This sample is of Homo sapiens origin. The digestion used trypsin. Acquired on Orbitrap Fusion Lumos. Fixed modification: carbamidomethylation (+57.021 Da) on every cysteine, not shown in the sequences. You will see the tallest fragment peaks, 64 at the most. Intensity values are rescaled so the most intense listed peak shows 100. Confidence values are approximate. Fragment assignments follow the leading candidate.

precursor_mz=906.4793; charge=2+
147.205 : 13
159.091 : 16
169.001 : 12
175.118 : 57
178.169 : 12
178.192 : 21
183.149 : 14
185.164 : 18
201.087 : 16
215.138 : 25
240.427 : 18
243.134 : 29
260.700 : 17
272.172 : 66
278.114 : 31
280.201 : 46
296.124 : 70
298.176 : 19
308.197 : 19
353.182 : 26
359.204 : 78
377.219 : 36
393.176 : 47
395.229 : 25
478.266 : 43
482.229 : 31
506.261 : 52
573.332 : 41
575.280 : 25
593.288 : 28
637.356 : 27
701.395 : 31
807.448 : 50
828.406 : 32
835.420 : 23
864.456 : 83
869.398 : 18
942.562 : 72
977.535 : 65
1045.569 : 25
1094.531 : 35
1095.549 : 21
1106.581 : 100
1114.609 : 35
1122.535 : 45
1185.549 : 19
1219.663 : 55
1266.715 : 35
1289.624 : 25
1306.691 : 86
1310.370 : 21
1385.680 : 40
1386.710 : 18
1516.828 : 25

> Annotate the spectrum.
{"175.118": "y_1 +R", "272.172": "y_2 +P", "359.204": "y_3 +S", "573.332": "y_5 +TL", "701.395": "y_6 +Q", "864.456": "y_7 +Y", "977.535": "y_8 +I", "1106.581": "y_9 +E", "1219.663": "y_10 +L", "1306.691": "y_11 +S", "1516.828": "y_13 +PL", "807.448": "y_14++ +P", "296.124": "b_3 +[Gln->pyro-Glu]-QSP", "393.176": "b_4 +P", "506.261": "b_5 +L", "593.288": "b_6 +S", "835.420": "b_8 +LE", "278.114": "b_3-H2O", "575.280": "b_6-H2O", "1094.531": "b_10-NH3", "478.266": "a_5", "215.138": "int(TL)", "243.134": "int(LE)", "298.176": "int(PLS)", "308.197": "int(PPL)", "395.229": "int(SPPL)", "637.356": "int(PPLSLE)"}

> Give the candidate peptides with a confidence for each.
[Gln->pyro-Glu]-QSPPLSLEIYQTLSPR
Estimated probability: 99%

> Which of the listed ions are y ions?
y1, y2, y3, y5, y6, y7, y8, y9, y10, y11, y13 and y14.